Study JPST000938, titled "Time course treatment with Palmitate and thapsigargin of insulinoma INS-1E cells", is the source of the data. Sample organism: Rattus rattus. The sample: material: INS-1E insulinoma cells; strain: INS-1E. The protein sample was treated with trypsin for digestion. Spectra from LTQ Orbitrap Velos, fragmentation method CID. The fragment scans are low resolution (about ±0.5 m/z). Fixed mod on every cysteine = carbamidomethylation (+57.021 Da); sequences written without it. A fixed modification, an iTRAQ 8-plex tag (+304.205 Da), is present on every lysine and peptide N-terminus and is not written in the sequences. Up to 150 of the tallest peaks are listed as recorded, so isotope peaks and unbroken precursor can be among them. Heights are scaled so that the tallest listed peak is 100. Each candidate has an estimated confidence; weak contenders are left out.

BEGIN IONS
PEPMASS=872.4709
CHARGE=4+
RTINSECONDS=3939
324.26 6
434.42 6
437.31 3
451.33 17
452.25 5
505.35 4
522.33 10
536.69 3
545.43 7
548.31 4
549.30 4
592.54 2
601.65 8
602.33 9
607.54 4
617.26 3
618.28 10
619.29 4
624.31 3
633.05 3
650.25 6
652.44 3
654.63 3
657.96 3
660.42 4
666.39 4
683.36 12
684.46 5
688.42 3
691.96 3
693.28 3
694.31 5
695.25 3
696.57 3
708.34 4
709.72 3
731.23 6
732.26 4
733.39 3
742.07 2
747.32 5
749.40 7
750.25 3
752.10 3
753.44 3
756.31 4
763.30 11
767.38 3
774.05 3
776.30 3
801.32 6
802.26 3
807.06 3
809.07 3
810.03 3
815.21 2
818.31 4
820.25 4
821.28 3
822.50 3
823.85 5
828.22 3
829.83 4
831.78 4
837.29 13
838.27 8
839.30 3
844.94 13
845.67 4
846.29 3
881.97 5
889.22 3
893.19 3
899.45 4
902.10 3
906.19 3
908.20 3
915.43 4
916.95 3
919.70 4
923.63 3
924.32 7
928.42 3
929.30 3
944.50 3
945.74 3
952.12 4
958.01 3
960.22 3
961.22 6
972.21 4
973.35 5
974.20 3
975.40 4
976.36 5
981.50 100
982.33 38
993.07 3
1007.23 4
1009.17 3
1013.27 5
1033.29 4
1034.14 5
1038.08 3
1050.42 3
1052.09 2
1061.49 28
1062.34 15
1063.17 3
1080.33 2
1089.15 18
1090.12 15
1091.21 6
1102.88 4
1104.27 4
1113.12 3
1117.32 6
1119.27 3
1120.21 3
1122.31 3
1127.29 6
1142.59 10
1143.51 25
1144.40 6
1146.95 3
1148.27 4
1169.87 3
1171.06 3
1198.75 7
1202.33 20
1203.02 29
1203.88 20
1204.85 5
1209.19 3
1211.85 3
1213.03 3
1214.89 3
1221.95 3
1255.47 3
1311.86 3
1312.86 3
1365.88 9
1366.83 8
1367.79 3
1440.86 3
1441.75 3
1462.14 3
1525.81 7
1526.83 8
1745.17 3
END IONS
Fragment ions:
* 451.33 = y1
* 522.33 = y2
* 749.40 = y4
* 981.50 = y16²⁺
* 1143.51 = y18²⁺
* 618.28 = b3
* 1365.88 = b9
* 683.36 = b9²⁺
* 1525.81 = b10
* 763.30 = b10²⁺
* 1061.49 = y17²⁺ or a7
* 452.25 = y1 13C
* 619.29 = b3 13C
* 750.25 = y4 13C
* 1366.83 = b9 13C
Matches:
* EAILNDEIYCPPETAVLLASYAVQAK 99%
Chemical formula: C143[13C]14H252N36[15N]2O48S | Theoretical neutral mass: 3485.8577 Da | Share of listed intensity explained: 28% | Bonds covered: 7 of 25